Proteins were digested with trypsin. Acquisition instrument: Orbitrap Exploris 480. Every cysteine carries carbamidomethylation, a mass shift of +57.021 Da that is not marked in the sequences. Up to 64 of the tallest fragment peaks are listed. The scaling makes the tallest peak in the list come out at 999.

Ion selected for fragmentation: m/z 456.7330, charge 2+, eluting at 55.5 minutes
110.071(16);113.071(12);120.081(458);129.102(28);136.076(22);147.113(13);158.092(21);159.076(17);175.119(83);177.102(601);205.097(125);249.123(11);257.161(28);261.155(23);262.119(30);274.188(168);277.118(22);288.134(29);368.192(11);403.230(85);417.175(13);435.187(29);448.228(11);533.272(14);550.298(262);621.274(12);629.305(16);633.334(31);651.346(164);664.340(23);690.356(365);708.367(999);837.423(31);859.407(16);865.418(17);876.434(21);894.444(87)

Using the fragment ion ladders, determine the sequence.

A neutral mass of 911.451 Da follows from the precursor at m/z 456.7330 with charge 2+.

y ions in order from the C-terminus, measured from water plus a proton (19.018):
y1 175.119: +156.101 = R
y2 274.188: +99.069 = V
y3 403.230: +129.042 = E
y4 550.298: +147.068 = F
y5 651.346: +101.048 = T
y6 708.367: +57.021 = G
End of the y ladder to MH+: 204.09 = possibly F + G (order not shown)

b series, read from the N-terminus, starting from a proton (1.007):
b2 205.097: +204.090 = possibly F + G (order not shown)
b3 262.119: +57.022 = G

Combined: (204.090 Da)GTFEVR. These steps give only the mass of each gap.

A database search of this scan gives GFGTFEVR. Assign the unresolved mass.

The gap of 204.090 is GF, calculated 204.090.
Total: 911.450 Da calculated, 911.451 Da from the precursor.

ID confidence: very strong, 99%
Interpreted peaks:
708.37,y6
177.10,a2
120.08,F immonium
690.36,y6-H2O
550.30,y4
274.19,y2
651.35,y5
205.10,b2
403.23,y3
175.12,y1
837.42,y7-H2O
633.33,y5-H2O
262.12,b3
435.19,int. GTFE
257.16,y2-NH3
277.12,int. FE
158.09,y1-NH3
159.08,int. GT
533.27,y4-NH3
249.12,int. TF